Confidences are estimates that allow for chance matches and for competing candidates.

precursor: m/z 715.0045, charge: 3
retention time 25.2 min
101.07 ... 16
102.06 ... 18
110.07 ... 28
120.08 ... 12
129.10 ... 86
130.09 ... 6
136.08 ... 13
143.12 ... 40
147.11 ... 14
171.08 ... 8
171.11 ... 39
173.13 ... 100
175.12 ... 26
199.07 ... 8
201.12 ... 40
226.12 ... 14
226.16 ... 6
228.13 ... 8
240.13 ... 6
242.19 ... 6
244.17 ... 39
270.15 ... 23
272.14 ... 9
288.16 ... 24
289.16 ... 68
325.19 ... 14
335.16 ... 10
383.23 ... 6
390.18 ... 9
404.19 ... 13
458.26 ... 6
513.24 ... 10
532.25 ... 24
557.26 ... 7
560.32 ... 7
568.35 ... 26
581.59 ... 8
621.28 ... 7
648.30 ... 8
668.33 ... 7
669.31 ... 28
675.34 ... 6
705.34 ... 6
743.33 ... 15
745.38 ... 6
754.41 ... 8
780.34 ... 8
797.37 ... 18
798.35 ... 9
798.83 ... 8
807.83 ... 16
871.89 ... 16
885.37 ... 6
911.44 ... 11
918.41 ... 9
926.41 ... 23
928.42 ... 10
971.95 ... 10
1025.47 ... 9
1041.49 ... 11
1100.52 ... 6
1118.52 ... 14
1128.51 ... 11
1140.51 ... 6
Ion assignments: 101.07: immonium Q, 102.06: immonium E, 110.07: immonium H, 173.13: a2+, 175.12: y1+, 201.12: b2+, 242.19: int LK, 270.15: b3-H2O+, 272.14: y2-NH3+, 288.16: b3+, 289.16: y2+, 335.16: y5++, 383.23: b4-H2O+, 404.19: y3+, 458.26: int SLKE, 513.24: y8++, 532.25: y4+, 621.28: y10++, 648.30: y16+++, 669.31: y5+, 743.33: y12++, 780.34: y6-NH3+, 797.37: y6+, 798.83: y13-H2O++, 807.83: y13++, 871.89: y14++, 926.41: y7+, 928.42: y15++, 971.95: y16++, 1025.47: y8+, 1100.52: b10-H2O+, 1118.52: b10+, 1140.51: y9+
Candidate peptides:
* SISLKEEDTDVEQHQN(deam)NR (0.98)
Modifications: deamidation on N16
Mass error: +4.3 ppm
Intensity explained: 58%
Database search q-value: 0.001
Protein: LD30155p (lost, Q9VN21)
Protein positions: 277-294
Residues whose order the peaks leave open: S1-I2, E7-D8

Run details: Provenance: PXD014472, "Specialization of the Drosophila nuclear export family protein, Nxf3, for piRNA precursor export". The sample material stems from Drosophila melanogaster. The study asks how piRNA precursors from dual-strand clusters in Drosophila ovaries are exported from the nucleus, and identifies Bootlegger and Nxf3 as required factors. Nxf3 was immunoprecipitated from wild-type ovaries and its co-purifying proteins were identified by mass spectrometry. Sample details: strain: w1118; material: ovary; genotype: wild type (control); time: 3-5 days old; treatment: Nxf3 immunoprecipitation; extract: anti-Nxf3 immunoprecipitate, on-bead trypsin digest. The enzyme used for digestion was trypsin. Precursors were fragmented using HCD; instrument: Q Exactive HF.